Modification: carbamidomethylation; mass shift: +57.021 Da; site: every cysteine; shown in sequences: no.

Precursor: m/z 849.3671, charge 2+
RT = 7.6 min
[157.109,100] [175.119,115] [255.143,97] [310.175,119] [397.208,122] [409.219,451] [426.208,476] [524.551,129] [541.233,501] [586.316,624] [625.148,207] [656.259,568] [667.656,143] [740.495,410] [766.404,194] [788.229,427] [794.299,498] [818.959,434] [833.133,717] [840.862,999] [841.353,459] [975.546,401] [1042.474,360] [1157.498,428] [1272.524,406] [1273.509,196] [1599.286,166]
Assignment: RGPDDDGEEETAPGPR
Probability: 90%
Cleavages seen: 4 of 15 | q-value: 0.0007 | Protein match: Protein tweety homolog 3 (Ttyh3, Q6P5F7) | Species: Mus musculus | Neutral mass: 1696.720 Da | Order not shown by the fragments: R1-D4, G7-P15
Assignments: 840.86 precursor-NH3++, 656.26 b6+, 541.23 b5+, 426.21 b4+, 409.22 y4-NH3+, 1157.50 y11+, 1272.52 y12+, 1042.47 y10+, 175.12 y1+, 157.11 y1-H2O+, 255.14 y2-NH3+

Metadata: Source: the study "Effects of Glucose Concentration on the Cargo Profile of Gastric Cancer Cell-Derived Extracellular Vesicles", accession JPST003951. The sample material stems from Mus musculus. The study asks how glucose availability shapes the cargo of extracellular vesicles released by gastric cancer cells. GAN-KP mouse gastric cancer cells were cultured in normal glucose, high glucose or long-term high glucose (a model of chronic diabetes), and EVs from the conditioned media were profiled by proteomics and transcriptomics. Conditions of this sample: strain: GAN-KP gastric cancer cells; material: extracellular vesicles from conditioned medium. The digestion used trypsin. The peptides were measured on Q Exactive.